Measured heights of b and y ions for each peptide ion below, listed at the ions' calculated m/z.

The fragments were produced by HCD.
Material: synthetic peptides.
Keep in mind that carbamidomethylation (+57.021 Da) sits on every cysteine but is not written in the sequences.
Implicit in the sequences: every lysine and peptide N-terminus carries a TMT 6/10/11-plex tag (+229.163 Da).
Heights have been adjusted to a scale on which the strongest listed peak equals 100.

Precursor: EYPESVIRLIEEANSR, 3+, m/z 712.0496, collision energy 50
(175.119, 67) = y1+
(262.151, 14) = y2+
(359.213, 99) = b1+
(376.194, 6) = y3+
(447.231, 30) = y4+
(522.276, 100) = b2+
(576.274, 21) = y5+
(602.332, 11) = b8++
(619.329, 9) = b3+
(705.316, 16) = y6+
(748.371, 39) = b4+
(779.938, 5) = b11++
(818.400, 19) = y7+
(835.404, 40) = b5+
(844.459, 5) = b12++
(888.468, 5) = y15++
(931.484, 16) = y8+
(934.472, 15) = b6+
(1047.556, 5) = b7+
(1200.670, 4) = y10+

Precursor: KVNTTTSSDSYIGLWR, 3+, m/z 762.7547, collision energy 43
(175.119, 100) = y1+
(294.218, 43) = b1++
(343.752, 26) = b2++
(361.198, 22) = y2+
(400.773, 65) = b3++
(451.297, 29) = b4++
(474.282, 7) = y3+
(501.821, 29) = b5++
(531.304, 31) = y4+
(552.345, 20) = b6++
(587.428, 20) = b1+
(595.861, 10) = b7++
(639.377, 6) = b8++
(644.388, 20) = y5+
(686.497, 5) = b2+
(696.890, 59) = b9++
(740.406, 24) = b10++
(800.539, 8) = b3+
(807.451, 8) = y6+
(821.938, 5) = b11++
(894.483, 52) = y7+
(901.587, 2) = b4+
(1002.635, 2) = b5+
(1009.510, 7) = y8+
(1056.573, 1) = b15++
(1096.542, 7) = y9+
(1183.574, 10) = y10+
(1284.622, 6) = y11+
(1385.670, 2) = y12+
(1392.773, 2) = b9+
(1486.717, 2) = y13+

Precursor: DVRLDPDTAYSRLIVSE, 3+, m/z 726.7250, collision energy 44
(148.060, 10) = y1+
(235.092, 10) = y2+
(300.687, 49) = b3++
(345.197, 63) = b1+
(357.229, 7) = b4++
(414.742, 100) = b5++
(444.266, 16) = b2+
(463.269, 2) = b6++
(520.782, 13) = b7++
(571.306, 5) = b8++
(600.367, 3) = b3+
(606.825, 8) = b9++
(688.356, 4) = b10++
(716.430, 2) = y6+
(731.872, 2) = b11++
(803.462, 3) = y7+
(828.478, 6) = b5+
(917.489, 2) = y16++
(966.525, 2) = y8+
(1037.563, 3) = y9+
(1138.610, 9) = y10+
(1350.690, 9) = y12+

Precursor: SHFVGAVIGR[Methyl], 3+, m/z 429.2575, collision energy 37
(189.135, 12) = y1+
(227.634, 16) = b2++
(246.156, 6) = y2+
(301.168, 8) = b3++
(317.202, 23) = b1+
(359.240, 12) = y3+
(379.213, 4) = b5++
(454.261, 100) = b2+
(458.309, 8) = y4+
(529.346, 5) = y5+
(586.367, 36) = y6+
(601.330, 10) = b3+
(685.436, 8) = y7+
(757.419, 1) = b5+

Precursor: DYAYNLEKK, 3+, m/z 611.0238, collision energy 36
(345.197, 95) = b1+
(367.270, 65) = y2++
(376.276, 54) = y1+
(431.792, 17) = y3++
(488.334, 27) = y4++
(508.260, 43) = b2+
(545.355, 33) = y5++
(579.298, 67) = b3+
(626.887, 45) = y6++
(662.405, 48) = y7++
(728.398, 30) = b8++
(733.534, 27) = y2+
(742.361, 44) = b4+
(743.937, 100) = y8++
(856.404, 53) = b5+
(862.576, 21) = y3+
(969.488, 23) = b6+
(975.660, 14) = y4+
(1089.703, 18) = y5+
(1098.531, 35) = b7+
(1252.767, 7) = y6+
(1323.804, 3) = y7+

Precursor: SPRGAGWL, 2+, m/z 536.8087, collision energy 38
(132.102, 53) = y1+
(314.192, 22) = b4++
(317.202, 100) = b1+
(318.181, 34) = y2+
(349.711, 19) = b5++
(375.203, 6) = y3+
(378.222, 72) = b6++
(471.261, 94) = b7++
(570.356, 9) = b3+
(659.362, 6) = y6+
(698.415, 3) = b5+
(755.436, 25) = b6+
(756.415, 91) = y7+
(941.515, 6) = b7+

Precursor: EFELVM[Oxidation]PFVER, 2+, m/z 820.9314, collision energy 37
(175.119, 100) = y1+
(304.162, 8) = y2+
(359.213, 84) = b1+
(403.230, 6) = y3+
(506.281, 29) = b2+
(550.298, 3) = y4+
(635.324, 84) = b3+
(647.351, 36) = y5+
(748.408, 89) = b4+
(794.387, 3) = y6+
(847.476, 70) = b5+
(893.455, 2) = y7+
(994.512, 11) = b6+
(1006.539, 3) = y8+
(1466.744, 2) = b10+

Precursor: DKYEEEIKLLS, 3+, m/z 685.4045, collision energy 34
(219.134, 4) = y2+
(345.197, 47) = b1+
(351.731, 23) = b2++
(433.263, 21) = b3++
(497.784, 64) = b4++
(562.305, 55) = b5++
(626.827, 100) = b6++
(683.369, 38) = b7++
(689.476, 28) = y4+
(702.455, 2) = b2+
(802.560, 13) = y5+
(855.508, 19) = y10++
(861.998, 9) = b8++
(918.540, 4) = b9++
(931.603, 9) = y6+
(994.561, 2) = b4+
(1060.645, 11) = y7+
(1123.604, 2) = b5+
(1189.688, 4) = y8+
(1252.646, 9) = b6+
(1352.751, 2) = y9+
(1365.730, 6) = b7+

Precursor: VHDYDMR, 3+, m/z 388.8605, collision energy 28
(175.119, 10) = y1+
(233.652, 64) = b2++
(291.166, 57) = b3++
(292.628, 2) = y4++
(306.159, 100) = y2+
(329.239, 53) = b1+
(372.698, 5) = b4++
(418.671, 6) = y6++
(421.186, 29) = y3+
(430.211, 35) = b5++
(466.298, 17) = b2+
(581.324, 15) = b3+
(584.250, 23) = y4+
(699.277, 25) = y5+

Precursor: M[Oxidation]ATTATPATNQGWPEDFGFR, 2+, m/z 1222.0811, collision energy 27
(175.119, 15) = y1+
(377.206, 18) = b1+
(379.209, 9) = y3+
(448.243, 13) = b2+
(526.277, 100) = y4+
(549.290, 14) = b3+
(641.304, 11) = y5+
(650.338, 14) = b4+
(721.375, 27) = b5+
(822.423, 64) = b6+
(867.400, 56) = y7+
(990.513, 7) = b8+
(1053.479, 6) = y8+
(1110.500, 11) = y9+
(1205.603, 15) = b10+
(1333.662, 6) = b11+
(1576.763, 13) = b13+
(1621.739, 31) = y14+
(1722.787, 8) = y15+
(1917.885, 5) = b16+